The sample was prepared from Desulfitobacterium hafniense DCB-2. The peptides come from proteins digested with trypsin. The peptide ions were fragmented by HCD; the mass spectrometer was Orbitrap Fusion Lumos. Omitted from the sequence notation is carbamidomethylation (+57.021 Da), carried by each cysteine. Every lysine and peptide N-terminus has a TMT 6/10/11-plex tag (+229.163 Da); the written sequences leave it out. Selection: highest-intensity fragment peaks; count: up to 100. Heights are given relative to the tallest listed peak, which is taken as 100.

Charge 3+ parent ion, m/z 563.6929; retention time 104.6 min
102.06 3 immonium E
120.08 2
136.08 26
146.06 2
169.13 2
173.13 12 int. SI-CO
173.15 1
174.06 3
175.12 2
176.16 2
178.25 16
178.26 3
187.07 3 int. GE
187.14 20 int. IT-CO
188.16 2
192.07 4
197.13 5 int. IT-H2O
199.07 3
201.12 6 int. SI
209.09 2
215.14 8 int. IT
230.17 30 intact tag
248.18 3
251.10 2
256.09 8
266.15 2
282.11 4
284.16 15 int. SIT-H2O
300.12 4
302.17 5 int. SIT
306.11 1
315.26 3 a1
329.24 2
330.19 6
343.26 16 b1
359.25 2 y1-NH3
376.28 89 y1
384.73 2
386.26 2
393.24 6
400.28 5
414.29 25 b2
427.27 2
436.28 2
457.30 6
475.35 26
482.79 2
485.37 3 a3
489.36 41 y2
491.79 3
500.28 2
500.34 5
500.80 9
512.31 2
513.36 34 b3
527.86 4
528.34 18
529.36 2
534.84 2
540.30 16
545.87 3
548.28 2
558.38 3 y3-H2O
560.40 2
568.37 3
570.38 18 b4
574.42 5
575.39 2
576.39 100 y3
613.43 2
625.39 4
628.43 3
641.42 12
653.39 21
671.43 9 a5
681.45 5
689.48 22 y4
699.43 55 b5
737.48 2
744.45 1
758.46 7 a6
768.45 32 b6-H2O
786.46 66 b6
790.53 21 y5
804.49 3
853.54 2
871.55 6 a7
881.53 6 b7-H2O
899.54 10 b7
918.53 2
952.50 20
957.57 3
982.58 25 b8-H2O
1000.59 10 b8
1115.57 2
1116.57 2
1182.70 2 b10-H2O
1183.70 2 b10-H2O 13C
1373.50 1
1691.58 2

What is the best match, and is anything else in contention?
{"LAVGESITISIK": "99%"}